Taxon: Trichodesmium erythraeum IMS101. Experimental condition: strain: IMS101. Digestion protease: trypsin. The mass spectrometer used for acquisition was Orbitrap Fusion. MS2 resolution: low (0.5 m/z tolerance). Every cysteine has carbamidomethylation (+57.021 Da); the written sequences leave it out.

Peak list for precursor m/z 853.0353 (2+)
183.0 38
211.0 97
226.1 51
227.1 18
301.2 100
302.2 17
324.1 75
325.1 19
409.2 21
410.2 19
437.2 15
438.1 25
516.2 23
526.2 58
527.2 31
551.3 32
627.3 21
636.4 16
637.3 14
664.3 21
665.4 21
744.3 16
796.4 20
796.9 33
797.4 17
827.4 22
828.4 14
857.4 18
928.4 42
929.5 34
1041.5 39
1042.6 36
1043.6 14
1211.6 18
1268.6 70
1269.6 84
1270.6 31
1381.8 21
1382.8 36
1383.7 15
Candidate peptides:
* IPLIGGLLTSLTPKPGK (confidence 99%)
Modifications: none
Matched intensity: 57%
Bond coverage: 12 of 16
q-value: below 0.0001
Protein match: Uncharacterized protein (Tery_1809, Q114K8)
Position in protein: 103-119
Peak annotations:
183.0 38 a2
211.0 97 b2
226.1 51 ?
227.1 18 ?
301.2 100 y3
302.2 17 ?
324.1 75 b3
325.1 19 ?
409.2 21 a4
410.2 19 ?
437.2 15 b4
438.1 25 ?
516.2 23 ?
526.2 58 y5
527.2 31 ?
551.3 32 b6
627.3 21 y6
636.4 16 a7
637.3 14 ?
664.3 21 b7
665.4 21 ?
744.3 16 ?
796.4 20 ?
796.9 33 y16 2+
797.4 17 ?
827.4 22 y8
828.4 14 y8 M+1
857.4 18 ?
928.4 42 y9
929.5 34 ?
1041.5 39 y10
1042.6 36 ?
1043.6 14 ?
1211.6 18 y12
1268.6 70 y13
1269.6 84 ?
1270.6 31 ?
1381.8 21 y14
1382.8 36 ?
1383.7 15 ?